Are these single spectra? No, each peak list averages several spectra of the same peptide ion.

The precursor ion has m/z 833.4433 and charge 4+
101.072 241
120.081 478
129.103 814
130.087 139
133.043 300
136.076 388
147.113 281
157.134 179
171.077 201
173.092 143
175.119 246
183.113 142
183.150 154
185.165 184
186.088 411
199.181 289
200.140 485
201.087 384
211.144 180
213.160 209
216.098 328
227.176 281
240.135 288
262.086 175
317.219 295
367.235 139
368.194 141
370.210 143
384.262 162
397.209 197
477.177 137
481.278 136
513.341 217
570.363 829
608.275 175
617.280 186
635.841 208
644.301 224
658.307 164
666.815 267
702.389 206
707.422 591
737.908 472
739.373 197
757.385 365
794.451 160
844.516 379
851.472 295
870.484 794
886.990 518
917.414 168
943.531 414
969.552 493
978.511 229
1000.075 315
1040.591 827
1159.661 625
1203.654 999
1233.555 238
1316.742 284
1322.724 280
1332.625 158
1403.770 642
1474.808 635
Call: EKANSNIC[Carbamidomethyl]TSQVLLANIASLYAVYHGPVGLK (99%)
Mods: carbamidomethylation on C8 | Elemental formula: C148H240N40O45S | Matched intensity: 79% | From protein: Glycine dehydrogenase (decarboxylating) (gcvP, P33195) | Taxon: Escherichia coli | Stretches of unproven order: E1-N6, T9-Q11, P27-V28, G29-L30
Labelled peaks:
101.072: imm Q
129.103: y1-H2O
130.087: y1-NH3
133.043: imm C(cam)
136.076: imm Y
147.113: y1
185.165: internal VL-CO
186.088: internal AN
199.181: internal LL-CO
200.140: internal KA
213.160: internal VL
216.098: internal SQ
227.176: internal LL
240.135: b2-H2O
262.086: internal C[Carbamidomethyl]T
317.219: y3
367.235: internal PVGL
370.210: internal ANIA
477.177: internal C[Carbamidomethyl]TSQ
513.341: y5
570.363: y6
608.275: b11-H2O^2+
617.280: b11^2+
644.301: b6
658.307: b12-NH3^2+
666.815: b12^2+
702.389: y13^2+
707.422: y7
737.908: y14^2+
739.373: b7-H2O
757.385: b7
794.451: y15^2+
851.472: y16^2+
870.484: y8
886.990: y17^2+
917.414: b8
943.531: y18^2+
969.552: y9
1000.075: y19^2+
1040.591: y10
1203.654: y11
1233.555: b11
1316.742: y12
1332.625: b12
1403.770: y13
1474.808: y14

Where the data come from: Sampled organism(s): Escherichia coli. Spectra were acquired by HCD fragmentation.